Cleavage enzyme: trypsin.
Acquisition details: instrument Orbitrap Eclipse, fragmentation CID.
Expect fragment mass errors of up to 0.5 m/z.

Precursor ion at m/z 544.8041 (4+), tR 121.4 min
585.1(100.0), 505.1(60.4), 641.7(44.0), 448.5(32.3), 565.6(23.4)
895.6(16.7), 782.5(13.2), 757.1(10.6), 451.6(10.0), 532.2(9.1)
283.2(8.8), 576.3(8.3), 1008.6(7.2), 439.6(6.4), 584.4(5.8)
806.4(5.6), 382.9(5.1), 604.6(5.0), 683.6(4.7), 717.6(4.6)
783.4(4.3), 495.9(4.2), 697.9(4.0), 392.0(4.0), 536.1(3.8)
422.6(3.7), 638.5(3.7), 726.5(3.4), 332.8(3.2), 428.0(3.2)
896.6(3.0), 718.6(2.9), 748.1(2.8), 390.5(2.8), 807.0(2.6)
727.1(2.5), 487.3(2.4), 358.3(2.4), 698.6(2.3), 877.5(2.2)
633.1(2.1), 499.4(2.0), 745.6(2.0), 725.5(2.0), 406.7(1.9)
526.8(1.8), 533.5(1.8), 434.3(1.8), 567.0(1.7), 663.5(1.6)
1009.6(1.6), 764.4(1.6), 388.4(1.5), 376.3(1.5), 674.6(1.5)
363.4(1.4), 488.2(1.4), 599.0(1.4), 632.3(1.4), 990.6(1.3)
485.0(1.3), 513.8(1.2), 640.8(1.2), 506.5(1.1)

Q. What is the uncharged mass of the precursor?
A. Result 2175.187 Da; calc: (m/z − 1.00728) × 4.

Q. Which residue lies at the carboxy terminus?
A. That is lysine (K).

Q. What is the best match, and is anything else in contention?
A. [TMTpro]-AFDSGIIPMEFVNK[TMTpro] (almost certain, 99%)

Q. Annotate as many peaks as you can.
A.
283.2  y(2)^2
332.8  y(3)^2
448.5  b(6)^2
451.6  y(1)
505.1  b(7)^2
565.6  y(2)
585.1  y(7)^2
638.5  b(3)
641.7  y(8)^2
683.6  b(10)^2
697.9  y(9)^2
726.5  y(10)^2
757.1  b(11)^2
782.5  b(5)
783.4  b(5) isotope
877.5  b(6)-H2O
895.6  b(6)
896.6  b(6) isotope
1008.6  b(7)
1009.6  b(7) isotope